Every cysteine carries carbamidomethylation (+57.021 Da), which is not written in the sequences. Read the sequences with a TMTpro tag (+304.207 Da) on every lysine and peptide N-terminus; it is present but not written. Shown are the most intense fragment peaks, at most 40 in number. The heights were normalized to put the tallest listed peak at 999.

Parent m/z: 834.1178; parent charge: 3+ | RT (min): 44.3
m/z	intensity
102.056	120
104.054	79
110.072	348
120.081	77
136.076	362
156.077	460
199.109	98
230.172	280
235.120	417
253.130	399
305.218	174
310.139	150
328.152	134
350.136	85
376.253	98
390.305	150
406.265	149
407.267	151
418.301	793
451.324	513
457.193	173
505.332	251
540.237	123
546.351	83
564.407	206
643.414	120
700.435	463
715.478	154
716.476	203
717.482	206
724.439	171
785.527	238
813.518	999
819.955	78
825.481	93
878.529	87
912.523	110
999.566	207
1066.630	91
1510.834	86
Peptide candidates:
- LPQGLPTEETMSSTCLK - confident
PTMs: only the fixed ones; Precursor mass error: +4.2 ppm; Matched intensity: 52%; Backbone bonds with an ion: 9 of 16; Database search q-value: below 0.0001; Protein: Large ribosomal subunit protein uL30m (Mrpl30, Q9D7N6); Location: 124-140; Taxon: Mus musculus; Measured neutral mass: 2499.332 Da; Residues whose order the peaks leave open: P2-Q3, P6-S12
What each peak is: immonium E (102.06), immonium M (104.05), internal PT (199.11), intact tag (305.22), internal PTE-H2O (310.14), internal PTE (328.15), a1 (390.31), b1 (418.30), y1 (451.32), internal PTEE (457.19), y2 (564.41), b3 (643.41), b4 (700.44), y3 (724.44), a5 (785.53), b5 (813.52), y4 (825.48), y5 (912.52)

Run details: The sample comes from Mus musculus. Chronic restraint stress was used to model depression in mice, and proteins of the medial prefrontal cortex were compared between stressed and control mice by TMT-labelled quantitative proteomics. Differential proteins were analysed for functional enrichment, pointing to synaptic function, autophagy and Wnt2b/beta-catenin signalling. Sample details: material: medial prefrontal cortex. Peptides were generated by digestion with trypsin. Instrument used: Orbitrap Fusion Lumos.